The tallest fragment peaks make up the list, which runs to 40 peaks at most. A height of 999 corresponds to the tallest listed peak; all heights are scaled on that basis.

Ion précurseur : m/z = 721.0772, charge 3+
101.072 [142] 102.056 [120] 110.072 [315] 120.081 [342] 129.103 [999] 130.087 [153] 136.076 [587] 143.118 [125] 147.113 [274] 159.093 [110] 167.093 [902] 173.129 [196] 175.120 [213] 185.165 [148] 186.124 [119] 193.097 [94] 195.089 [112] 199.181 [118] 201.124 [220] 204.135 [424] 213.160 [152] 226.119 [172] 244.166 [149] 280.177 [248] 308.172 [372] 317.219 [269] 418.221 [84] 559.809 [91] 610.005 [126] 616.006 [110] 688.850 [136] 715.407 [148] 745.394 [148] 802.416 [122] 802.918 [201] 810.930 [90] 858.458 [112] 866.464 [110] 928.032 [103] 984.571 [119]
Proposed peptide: H(cam)LQLAIRNDEELNKLLGK
Assignment confidence: 75%
Close rivals: (cam)-HLQLAIRNDEELNKLLGK (prob. 15%)
Localization is not certain.
Precursor neutral mass: 2160.210 Da
Peak identities (best match):
101.072 [142](Imm-Q) 102.056 [120](Imm-E) 110.072 [315](Imm-H) 120.081 [342](?) 129.103 [999](y1-H2O) 130.087 [153](y1-NH3) 136.076 [587](?) 143.118 [125](?) 147.113 [274](y1) 159.093 [110](?) 167.093 [902](a1) 173.129 [196](?) 175.120 [213](?) 185.165 [148](?) 186.124 [119](y2-H2O) 193.097 [94](?) 195.089 [112](?) 199.181 [118](?) 201.124 [220](?) 204.135 [424](y2) 213.160 [152](?) 226.119 [172](?) 244.166 [149](?) 280.177 [248](a2) 308.172 [372](b2) 317.219 [269](y3) 418.221 [84](b3-H2O) 559.809 [91](b9^2) 610.005 [126](?) 616.006 [110](?) 688.850 [136](b11^2) 715.407 [148](prec-NH3^3) 745.394 [148](b12^2) 802.416 [122](b13^2) 802.918 [201](b13^2 13C) 810.930 [90](?) 858.458 [112](?) 866.464 [110](b14^2) 928.032 [103](?) 984.571 [119](?)

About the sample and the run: Experimental condition: organism: Homo sapiens; hepatitis C virus; strain: Huh7.5; material: cell lysate streptavidin pull-down; extract: biotinylated proteins, streptavidin enrichment, in-gel trypsin digest. Enzyme used for proteolysis: trypsin. Mass spectrometer: Q Exactive. Fragmentation method: HCD.